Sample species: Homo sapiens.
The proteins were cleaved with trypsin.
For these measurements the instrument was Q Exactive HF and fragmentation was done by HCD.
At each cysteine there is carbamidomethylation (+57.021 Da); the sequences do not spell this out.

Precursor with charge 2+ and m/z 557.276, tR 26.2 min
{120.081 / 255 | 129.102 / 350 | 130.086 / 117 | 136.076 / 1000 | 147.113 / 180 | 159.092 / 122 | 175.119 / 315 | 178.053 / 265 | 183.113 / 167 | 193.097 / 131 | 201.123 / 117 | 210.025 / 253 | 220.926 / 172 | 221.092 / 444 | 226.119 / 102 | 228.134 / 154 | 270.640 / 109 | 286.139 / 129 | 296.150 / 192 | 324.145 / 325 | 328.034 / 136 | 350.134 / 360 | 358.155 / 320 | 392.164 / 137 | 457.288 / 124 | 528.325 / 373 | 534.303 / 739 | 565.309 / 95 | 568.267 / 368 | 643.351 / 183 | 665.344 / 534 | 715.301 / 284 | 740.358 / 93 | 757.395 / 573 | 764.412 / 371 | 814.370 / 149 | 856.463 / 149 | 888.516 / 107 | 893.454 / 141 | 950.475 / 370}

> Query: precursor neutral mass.
1112.537 Da, where the mass equals 2 times (m/z − 1.00728).

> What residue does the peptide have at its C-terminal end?
It is arginine (R).

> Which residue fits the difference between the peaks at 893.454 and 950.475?
The interval measures 57.021 and matches glycine (G), residue mass 57.021.

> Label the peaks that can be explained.
136.076 [imm(Y)]; 175.119 [y1]; 193.097 [a2]; 221.092 [b2]; 286.139 [internal-GEV]; 350.134 [b3]; 534.303 [y4]; 665.344 [y5]; 764.412 [y6]; 893.454 [y7]; 950.475 [y8]

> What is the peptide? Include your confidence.
* YGEVMPVYR, near certain
Likely also present: HWPFM[Oxidation]VVNDAGRPK (3+, m/z 557.28): 147.113 [y1]; 324.145 [b2]; 457.288 [y4]; 528.325 [y5]; 568.267 [b4]; 643.351 [y6]; 715.301 [b5]; 757.395 [y7]; 814.370 [b6]; 856.463 [y8]